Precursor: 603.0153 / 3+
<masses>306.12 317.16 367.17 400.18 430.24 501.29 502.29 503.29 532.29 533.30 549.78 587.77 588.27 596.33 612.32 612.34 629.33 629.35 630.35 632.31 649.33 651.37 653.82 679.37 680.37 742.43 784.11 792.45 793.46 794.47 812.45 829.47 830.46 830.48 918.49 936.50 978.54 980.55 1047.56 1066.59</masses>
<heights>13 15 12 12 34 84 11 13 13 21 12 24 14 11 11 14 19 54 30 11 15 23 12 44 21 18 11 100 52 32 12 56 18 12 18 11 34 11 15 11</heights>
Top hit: RVIYFLWSLQAIAAR 99%
Molecular formula: C87H135N23O19
Monoisotopic mass: 1806.0305 Da
Bond coverage: 9 of 14
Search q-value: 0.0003
Source protein: Beta-1,3-glucan synthase (GSL2, A0A1W7HIL6)
Location: 1259-1273
Order not shown by the fragments: R1-Y4, A13-R15
Peak identities:
* 792.45 = b6
* 501.29 = y5
* 829.47 = y8
* 629.35 = y6
* 793.46 = b6 M+1
* 679.37 = b5
* 978.54 = b7
* 430.24 = y4
* 651.37 = a5
* 533.30 = b8++
* 680.37 = b5 M+1
* 830.46 = y8 M+1
* 742.43 = y7
* 1047.56 = b8-H2O
* 317.16 = y3
* 612.34 = y6-NH3
* 532.29 = b4
* 812.45 = y8-NH3
* 653.82 = b10++
* 502.29 = y5 M+1

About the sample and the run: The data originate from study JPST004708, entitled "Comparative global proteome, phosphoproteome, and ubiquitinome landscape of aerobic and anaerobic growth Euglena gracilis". Source species: Euglena gracilis. Sample details: strain: NIES-48; material: cells; treatment: aerobic; medium: nitrogen-free modified Cramer-Myers medium pH 3.5; extract: K-epsilon-GG ubiquitin remnant peptide enrichment; method: timsTOF HT, 60 min gradient, DDA. Digestion enzyme: trypsin. Fragments were measured at unit resolution, so match them within 0.5 m/z.